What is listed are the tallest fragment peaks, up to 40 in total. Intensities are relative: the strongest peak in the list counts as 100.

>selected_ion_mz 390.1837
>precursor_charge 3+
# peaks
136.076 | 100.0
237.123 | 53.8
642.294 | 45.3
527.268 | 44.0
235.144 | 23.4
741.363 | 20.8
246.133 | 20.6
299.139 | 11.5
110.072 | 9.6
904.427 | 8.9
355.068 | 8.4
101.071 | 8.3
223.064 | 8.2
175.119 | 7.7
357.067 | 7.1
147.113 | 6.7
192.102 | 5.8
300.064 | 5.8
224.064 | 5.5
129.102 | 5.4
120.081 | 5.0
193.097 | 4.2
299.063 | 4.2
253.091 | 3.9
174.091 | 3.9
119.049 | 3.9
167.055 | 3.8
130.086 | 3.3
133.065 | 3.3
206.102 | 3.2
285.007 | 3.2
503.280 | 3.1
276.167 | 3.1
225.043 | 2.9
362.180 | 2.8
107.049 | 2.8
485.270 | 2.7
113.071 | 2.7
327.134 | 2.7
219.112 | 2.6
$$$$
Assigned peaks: 110.072 (imm H), 136.076 (imm Y), 175.119 (y1), 237.123 (a2), 253.091 (DH internal), 276.167 (y2), 299.139 (YY-CO internal), 327.134 (YY internal), 362.180 (y6-H2O++), 527.268 (y4), 642.294 (y5), 741.363 (y6), 904.427 (y7)
Assignment: TYYVDHNTR
ID confidence: high
Chemical formula: C51H73N15O17
Mass error: -1.4 ppm
Intensity explained: 66%
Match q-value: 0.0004
Protein: E3 ubiquitin-protein ligase (DASC09_006830, A0AAV5QGQ2)
Observed mass: 1167.529 Da

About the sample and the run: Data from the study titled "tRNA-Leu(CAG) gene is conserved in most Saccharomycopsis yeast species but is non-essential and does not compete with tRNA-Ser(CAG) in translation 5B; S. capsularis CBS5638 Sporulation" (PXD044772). The analysed material came from Saccharomycopsis capsularis. Cells from sporulation plates (YM agar, 25°C, 24 days) lysed and digested with LysC/trypsin using the Preomics iST kit, with or without iST column fractionation; C18 nanoLC (60 or 180 min) on Q Exactive, data-dependent top-12 HCD. Protein cleavage by trypsin. Source instrument: Q Exactive. Multiply charged fragments may be listed at their singly charged m/z, since the data were charge-deconvoluted.